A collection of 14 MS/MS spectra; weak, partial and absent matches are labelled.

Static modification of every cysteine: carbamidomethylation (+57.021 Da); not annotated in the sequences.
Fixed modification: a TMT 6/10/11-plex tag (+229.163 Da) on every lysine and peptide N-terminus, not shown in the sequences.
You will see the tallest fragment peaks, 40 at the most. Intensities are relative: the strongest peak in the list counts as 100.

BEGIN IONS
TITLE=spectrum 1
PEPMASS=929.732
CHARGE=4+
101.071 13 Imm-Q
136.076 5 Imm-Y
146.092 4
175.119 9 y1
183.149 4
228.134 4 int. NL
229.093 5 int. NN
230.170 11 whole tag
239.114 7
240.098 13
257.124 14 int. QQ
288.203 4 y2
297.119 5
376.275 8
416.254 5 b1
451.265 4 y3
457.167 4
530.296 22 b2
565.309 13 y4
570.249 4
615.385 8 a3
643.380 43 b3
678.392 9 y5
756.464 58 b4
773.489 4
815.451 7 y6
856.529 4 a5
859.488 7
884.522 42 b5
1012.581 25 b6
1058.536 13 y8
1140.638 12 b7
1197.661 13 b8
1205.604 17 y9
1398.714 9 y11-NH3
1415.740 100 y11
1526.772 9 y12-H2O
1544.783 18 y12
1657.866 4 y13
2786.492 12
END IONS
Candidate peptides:
- WNLLQQQGTSSISGTNNLEPLFENHINYLR | 0.99
Modified residues: only the fixed ones
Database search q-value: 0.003
From protein: Keratin, type II cytoskeletal 3 (KRT3, P12035)
Order not fixed by the main ion series: T9-N17, P20-L21, E23-N24

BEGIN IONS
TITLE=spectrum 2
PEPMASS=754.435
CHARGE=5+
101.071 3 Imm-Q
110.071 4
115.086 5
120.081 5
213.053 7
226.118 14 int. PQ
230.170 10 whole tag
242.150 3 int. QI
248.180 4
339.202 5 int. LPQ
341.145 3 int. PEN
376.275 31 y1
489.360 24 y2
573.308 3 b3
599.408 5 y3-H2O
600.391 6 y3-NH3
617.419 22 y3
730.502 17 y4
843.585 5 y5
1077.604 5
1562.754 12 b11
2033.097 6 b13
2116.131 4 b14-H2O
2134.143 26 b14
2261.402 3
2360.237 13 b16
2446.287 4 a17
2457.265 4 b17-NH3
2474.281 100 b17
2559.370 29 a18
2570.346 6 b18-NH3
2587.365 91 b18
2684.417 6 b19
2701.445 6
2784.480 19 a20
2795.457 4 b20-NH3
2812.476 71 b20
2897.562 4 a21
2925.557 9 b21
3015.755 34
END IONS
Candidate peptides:
- DLDELSRYPEDKITPENLPQILLQLK | 0.99
Modified residues: only the fixed ones
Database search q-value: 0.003
From protein: Matrin-3 (MATR3, P43243)
Order not fixed by the main ion series: D1-D3, E4-D11, K12-I13, P15-E16

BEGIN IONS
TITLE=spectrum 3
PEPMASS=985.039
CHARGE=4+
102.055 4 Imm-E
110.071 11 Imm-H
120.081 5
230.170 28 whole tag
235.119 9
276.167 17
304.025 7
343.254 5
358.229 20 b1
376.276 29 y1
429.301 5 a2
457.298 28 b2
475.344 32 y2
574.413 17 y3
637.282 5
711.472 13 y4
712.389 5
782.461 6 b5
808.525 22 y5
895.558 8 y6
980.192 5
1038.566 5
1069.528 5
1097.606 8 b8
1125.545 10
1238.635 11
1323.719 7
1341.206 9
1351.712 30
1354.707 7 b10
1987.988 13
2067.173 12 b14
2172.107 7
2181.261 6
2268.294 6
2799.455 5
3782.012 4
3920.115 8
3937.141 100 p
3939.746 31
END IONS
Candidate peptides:
- QVPVESDLQEIIKEISIMQQCDSPHVVK | 0.90
Modified residues: only the fixed ones
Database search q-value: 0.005
From protein: Serine/threonine-protein kinase 4 (STK4, Q13043)
Order not fixed by the main ion series: P3-E5, S6-L8, Q9-E10, I11-E14, I15-D22

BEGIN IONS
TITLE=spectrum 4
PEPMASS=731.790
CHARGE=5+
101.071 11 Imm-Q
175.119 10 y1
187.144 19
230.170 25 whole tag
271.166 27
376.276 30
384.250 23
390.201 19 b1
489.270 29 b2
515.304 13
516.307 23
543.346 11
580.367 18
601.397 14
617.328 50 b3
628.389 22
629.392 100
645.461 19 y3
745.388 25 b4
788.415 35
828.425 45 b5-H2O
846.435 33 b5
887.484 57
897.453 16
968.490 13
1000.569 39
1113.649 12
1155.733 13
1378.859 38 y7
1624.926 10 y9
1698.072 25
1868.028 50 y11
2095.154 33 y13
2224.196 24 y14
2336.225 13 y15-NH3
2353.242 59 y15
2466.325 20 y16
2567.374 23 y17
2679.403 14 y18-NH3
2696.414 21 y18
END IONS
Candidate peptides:
- CVQQTIETIEENIGWMDKNFDKIR | 0.99
Modified residues: only the fixed ones
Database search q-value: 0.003
From protein: Endoplasmic reticulum aminopeptidase 1 (ERAP1, Q9NZ08)
Order not fixed by the main ion series: N12-I13, G14-W15, M16-D17, K18-D21, K22-I23

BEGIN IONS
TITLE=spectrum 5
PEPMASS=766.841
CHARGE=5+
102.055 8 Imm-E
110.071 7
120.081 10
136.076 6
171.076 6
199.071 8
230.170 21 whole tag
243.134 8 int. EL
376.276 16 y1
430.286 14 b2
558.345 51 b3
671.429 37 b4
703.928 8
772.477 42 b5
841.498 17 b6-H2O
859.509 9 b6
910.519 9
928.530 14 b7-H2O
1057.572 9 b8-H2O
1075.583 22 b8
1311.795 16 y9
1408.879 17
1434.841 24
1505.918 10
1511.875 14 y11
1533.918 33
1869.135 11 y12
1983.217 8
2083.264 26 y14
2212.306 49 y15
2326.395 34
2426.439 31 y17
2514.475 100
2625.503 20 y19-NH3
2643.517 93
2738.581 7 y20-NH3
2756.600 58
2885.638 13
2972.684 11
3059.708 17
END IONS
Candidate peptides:
- TVQLTSSELESTLETLKAENQPIRDVLK | 0.90
Modified residues: only the fixed ones
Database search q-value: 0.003
From protein: Leucine-rich PPR motif-containing protein, mitochondrial (LRPPRC, P42704)
Order not fixed by the main ion series: T1-V2, S7-E8, L9-S11, T12-L13, T15-L16, A18-E19, N20-L27

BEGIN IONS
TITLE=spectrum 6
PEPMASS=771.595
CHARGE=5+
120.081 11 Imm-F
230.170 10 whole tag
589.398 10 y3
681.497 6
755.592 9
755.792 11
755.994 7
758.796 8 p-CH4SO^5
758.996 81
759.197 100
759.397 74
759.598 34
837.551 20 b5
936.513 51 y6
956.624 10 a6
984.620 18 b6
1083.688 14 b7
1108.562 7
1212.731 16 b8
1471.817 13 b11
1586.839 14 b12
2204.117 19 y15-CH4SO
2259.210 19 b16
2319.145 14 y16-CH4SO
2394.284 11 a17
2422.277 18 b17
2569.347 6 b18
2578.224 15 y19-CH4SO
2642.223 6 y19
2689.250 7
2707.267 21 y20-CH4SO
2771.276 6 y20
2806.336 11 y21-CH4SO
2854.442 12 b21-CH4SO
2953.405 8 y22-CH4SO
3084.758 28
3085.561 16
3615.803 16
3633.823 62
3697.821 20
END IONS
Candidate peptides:
- RPIIQFVESGDDKNSNYFSM(+15.99)DSMEGKR | 0.90
Modified residues: oxidation on M20
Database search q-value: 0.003
From protein: Tripartite motif-containing protein 29 (TRIM29, Q14134)
Order not fixed by the main ion series: R1-Q5, S9-D11, K13-N16, S19-D21, S22-E24, G25-R27

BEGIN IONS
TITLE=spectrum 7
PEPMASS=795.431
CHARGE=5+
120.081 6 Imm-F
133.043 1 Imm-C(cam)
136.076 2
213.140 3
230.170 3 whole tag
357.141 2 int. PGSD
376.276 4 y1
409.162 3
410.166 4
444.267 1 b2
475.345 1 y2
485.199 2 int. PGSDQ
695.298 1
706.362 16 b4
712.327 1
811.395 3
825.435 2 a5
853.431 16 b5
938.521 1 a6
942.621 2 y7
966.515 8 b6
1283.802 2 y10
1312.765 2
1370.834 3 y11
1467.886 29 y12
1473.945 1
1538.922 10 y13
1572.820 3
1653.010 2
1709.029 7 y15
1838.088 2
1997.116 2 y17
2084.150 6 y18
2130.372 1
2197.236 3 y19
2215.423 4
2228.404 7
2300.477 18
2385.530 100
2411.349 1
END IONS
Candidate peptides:
- DVFDFIPGSDQLNVISCQGLAPSQGRPGLSLVK | 0.90
Modified residues: only the fixed ones
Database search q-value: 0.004
From protein: Collagen alpha-1(VI) chain (COL6A1, P12109)
Order not fixed by the main ion series: D1-V2, F3-D4, P7-V14, C17-Q18, G19-L20, Q24-R26, P27-L31

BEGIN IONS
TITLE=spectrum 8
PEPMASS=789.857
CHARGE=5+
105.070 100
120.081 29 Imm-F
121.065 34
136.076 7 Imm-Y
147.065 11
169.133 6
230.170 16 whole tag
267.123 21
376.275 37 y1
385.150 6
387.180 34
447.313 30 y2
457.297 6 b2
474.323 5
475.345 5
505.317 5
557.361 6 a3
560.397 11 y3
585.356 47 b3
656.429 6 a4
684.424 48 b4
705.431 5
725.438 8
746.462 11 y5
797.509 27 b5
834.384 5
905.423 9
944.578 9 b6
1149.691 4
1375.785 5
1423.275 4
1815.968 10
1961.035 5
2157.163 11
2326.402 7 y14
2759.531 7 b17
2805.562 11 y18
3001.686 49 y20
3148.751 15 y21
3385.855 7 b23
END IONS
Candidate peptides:
- LNQVIFPVSYNDKFYKDVLEVGELAK | 0.90
Modified residues: only the fixed ones
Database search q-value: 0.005
From protein: N-alpha-acetyltransferase 50 (NAA50, Q9GZZ1)
Order not fixed by the main ion series: L1-N2, P7-V8, S9-D12, K13-D17, V18-V21, G22-E23

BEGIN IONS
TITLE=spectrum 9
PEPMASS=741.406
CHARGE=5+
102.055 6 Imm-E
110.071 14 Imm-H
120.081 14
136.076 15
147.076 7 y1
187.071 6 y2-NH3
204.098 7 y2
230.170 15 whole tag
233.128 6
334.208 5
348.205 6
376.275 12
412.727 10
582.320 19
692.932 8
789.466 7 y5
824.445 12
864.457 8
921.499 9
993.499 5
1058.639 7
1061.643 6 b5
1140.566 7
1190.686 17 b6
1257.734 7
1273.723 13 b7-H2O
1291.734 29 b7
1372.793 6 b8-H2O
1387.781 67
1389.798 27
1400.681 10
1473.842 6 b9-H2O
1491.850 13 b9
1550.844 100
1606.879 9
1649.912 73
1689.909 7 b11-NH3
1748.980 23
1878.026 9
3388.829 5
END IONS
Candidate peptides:
- MKEITETVTNTVTNAITHAAESLDKLGQ | 0.90
Modified residues: only the fixed ones
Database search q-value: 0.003
From protein: Protein FAM25A (FAM25A, B3EWG3)
Order not fixed by the main ion series: M1-T5, V8-T9, N10-L23, D24-L26

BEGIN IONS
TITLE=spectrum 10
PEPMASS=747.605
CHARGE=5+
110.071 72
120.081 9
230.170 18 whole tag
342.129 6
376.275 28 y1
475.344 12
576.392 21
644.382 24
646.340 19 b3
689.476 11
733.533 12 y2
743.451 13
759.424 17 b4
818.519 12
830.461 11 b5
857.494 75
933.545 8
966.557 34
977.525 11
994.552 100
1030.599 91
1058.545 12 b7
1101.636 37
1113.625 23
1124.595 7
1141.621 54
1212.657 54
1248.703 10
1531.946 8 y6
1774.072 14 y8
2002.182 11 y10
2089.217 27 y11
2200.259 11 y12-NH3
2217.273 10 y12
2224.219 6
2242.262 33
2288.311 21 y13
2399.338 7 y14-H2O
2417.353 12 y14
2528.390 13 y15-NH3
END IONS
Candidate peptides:
- TWELANNMQEAQSIDEIYKYDKK | 0.99
Modified residues: only the fixed ones
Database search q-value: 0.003
From protein: COP9 signalosome complex subunit 5 (COPS5, Q92905)
Order not fixed by the main ion series: T1-E3, M8-Q9, I14-D15, E16-I17, Y18-D21

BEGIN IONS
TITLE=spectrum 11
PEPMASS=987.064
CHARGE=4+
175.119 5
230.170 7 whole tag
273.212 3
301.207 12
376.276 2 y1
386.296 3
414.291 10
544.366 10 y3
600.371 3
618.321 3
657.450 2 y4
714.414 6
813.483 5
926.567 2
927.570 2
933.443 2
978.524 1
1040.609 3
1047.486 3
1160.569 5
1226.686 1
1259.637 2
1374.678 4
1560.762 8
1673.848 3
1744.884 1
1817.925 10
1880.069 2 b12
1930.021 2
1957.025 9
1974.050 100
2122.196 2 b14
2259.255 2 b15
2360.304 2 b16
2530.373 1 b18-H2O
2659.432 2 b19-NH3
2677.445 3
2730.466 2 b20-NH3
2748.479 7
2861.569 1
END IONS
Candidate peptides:
- FFQKEQALSTLQLEHTSTQALVSELLPAK | 0.90
Modified residues: only the fixed ones
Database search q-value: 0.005
From protein: Nuclear mitotic apparatus protein 1 (NUMA1, Q14980)
Order not fixed by the main ion series: F1-Q12, L13-E14, S17-L25, P27-A28

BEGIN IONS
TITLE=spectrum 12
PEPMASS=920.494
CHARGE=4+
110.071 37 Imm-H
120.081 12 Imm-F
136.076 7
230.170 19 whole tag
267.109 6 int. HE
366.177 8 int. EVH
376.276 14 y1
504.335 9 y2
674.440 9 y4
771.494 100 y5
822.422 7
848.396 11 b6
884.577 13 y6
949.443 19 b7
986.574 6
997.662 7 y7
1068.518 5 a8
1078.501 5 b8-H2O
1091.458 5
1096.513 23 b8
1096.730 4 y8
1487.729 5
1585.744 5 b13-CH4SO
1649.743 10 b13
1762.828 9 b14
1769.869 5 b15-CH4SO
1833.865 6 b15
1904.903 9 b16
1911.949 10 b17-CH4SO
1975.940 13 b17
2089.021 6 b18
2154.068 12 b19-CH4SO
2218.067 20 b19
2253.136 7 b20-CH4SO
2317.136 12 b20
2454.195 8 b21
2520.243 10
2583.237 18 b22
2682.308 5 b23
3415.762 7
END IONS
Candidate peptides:
- SQSSNDTFPTAM(+15.99)HIAAAIEVHEVLLPGLQK | 0.98
Modified residues: oxidation on M12
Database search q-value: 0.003
From protein: Fumarate hydratase, mitochondrial (FH, P07954)
Order not fixed by the main ion series: S1-D6, P9-H13, G27-L28

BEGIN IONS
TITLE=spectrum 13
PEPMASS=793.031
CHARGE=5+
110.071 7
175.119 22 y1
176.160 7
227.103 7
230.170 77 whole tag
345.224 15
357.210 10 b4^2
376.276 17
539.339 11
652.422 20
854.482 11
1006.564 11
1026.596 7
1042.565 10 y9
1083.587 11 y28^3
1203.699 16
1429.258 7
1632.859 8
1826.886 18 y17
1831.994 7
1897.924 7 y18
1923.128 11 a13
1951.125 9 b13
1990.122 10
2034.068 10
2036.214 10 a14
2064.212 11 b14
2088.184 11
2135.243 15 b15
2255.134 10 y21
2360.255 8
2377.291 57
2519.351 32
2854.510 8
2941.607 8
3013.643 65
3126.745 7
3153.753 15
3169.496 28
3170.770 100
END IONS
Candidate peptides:
- ETPRPLMPPTKPFLAPETTSPGDRVETPVGER | 0.60

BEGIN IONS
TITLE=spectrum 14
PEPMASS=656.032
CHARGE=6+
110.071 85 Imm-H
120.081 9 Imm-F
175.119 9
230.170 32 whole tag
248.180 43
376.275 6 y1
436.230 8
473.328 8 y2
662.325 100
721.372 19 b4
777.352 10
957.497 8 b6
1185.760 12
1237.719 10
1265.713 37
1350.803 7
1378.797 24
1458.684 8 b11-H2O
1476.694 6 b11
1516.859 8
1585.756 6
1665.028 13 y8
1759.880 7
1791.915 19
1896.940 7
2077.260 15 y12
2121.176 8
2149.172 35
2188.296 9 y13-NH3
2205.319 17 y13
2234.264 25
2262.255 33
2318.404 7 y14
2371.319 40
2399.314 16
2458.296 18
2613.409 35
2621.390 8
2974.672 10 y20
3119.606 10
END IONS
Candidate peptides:
- NFTEVHPDYGSHIQALLDKYNAEKPK | 0.90
Modified residues: only the fixed ones
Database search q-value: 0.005
From protein: Catalase (CAT, P04040)
Order not fixed by the main ion series: N1-E4, V5-H6, P7-S11, A15-D18, K19-K24

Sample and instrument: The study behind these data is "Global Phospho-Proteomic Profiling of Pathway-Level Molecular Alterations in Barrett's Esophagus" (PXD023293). Taxon: Homo sapiens. Digestion of the proteins employed trypsin. The mass spectrometer used for acquisition was Q Exactive HF-X. Processing: isotope clusters collapsed and converted to charge 1; other peaks left as measured.